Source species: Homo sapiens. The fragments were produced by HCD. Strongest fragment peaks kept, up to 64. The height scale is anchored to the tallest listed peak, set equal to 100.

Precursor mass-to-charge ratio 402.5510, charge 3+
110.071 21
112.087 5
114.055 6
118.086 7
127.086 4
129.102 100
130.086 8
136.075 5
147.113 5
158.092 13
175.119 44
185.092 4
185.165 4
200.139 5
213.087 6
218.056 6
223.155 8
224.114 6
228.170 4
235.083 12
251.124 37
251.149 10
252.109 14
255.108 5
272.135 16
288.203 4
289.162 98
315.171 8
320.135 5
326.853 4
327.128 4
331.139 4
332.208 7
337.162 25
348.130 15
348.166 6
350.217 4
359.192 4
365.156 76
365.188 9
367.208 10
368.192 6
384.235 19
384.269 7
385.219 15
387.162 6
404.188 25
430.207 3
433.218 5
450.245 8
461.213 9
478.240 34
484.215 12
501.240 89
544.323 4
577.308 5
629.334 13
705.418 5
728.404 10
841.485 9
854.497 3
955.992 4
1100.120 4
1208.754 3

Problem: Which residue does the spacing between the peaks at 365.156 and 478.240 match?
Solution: Here the gap is 113.084, a match for leucine or isoleucine (L/I) with its residue mass of 113.084.

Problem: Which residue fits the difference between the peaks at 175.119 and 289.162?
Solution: The spacing of 114.043 matches asparagine (N), whose residue mass is 114.043.

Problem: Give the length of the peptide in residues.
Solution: 10 residues in total.

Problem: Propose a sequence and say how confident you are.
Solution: [+42.0106]-ANHLVKPDNR - 0.99

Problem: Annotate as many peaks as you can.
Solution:
Imm-H	110.071
Imm-R-NH3	112.087
b1+	114.055
y1-NH3+	158.092
y1+	175.119
internal PD-CO	185.092
internal PD	213.087
internal HL-CO	223.155
internal NH-CO	224.114
internal VK	228.170
y4++	251.124
internal HL	251.149
internal NH	252.109
y2-NH3+	272.135
y2+	289.162
y5++	315.171
y8+++	326.853
internal PDN	327.128
a3+	337.162
b3-NH3+	348.130
internal HLV	350.217
b3+	365.156
y3-NH3+	387.162
y3+	404.188
a4+	450.245
b4-NH3+	461.213
b4+	478.240
y4-NH3+	484.215
y4+	501.240
b5+	577.308
y5+	629.334
y6+	728.404
y7+	841.485